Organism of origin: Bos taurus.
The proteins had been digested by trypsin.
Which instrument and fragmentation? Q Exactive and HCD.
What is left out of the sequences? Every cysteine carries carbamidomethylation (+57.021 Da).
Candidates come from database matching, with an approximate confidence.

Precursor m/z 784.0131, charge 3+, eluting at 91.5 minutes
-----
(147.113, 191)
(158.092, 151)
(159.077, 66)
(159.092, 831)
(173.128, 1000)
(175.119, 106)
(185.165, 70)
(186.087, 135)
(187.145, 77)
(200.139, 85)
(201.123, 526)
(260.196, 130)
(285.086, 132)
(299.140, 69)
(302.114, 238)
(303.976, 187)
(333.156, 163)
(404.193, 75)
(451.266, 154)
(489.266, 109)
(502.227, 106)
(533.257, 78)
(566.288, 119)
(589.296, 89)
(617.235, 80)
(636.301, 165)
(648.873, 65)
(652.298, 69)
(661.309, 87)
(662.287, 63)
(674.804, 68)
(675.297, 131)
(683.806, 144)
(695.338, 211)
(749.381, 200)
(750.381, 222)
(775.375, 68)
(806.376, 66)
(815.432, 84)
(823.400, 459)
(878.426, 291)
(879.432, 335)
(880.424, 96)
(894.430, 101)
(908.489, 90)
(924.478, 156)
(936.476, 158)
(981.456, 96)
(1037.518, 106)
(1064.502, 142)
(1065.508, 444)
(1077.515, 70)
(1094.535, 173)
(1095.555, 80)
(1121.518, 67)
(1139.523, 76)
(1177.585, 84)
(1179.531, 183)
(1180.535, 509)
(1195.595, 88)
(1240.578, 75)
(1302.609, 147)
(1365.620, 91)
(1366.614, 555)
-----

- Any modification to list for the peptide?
  No, nothing to report.

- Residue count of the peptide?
  Peptide length = 20 residues.

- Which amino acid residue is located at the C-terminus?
  Arginine, R.

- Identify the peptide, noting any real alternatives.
  NAFACFDEEATGTIQEDYLR
Posterior probability: 99%

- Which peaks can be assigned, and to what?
  m/z 823.40: y6
m/z 695.34: y5
m/z 1094.54: y9
m/z 333.16: b3
m/z 936.48: y7
m/z 451.27: y3
m/z 158.09: a2
m/z 186.09: b2
m/z 566.29: y4
m/z 1037.52: y8
m/z 175.12: y1
m/z 589.30: y10-18^2+
m/z 1195.60: y10
m/z 1177.59: y10-18
m/z 404.19: b4
m/z 1077.52: y9-17
m/z 806.38: y6-17

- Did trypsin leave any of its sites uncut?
  Zero.

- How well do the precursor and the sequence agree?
  Expected m/z 784.0146; deviation -1.9 ppm.

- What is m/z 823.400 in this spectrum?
  It is y6 at m/z 823.400: the last 6 residues (QEDYLR), charge 1+.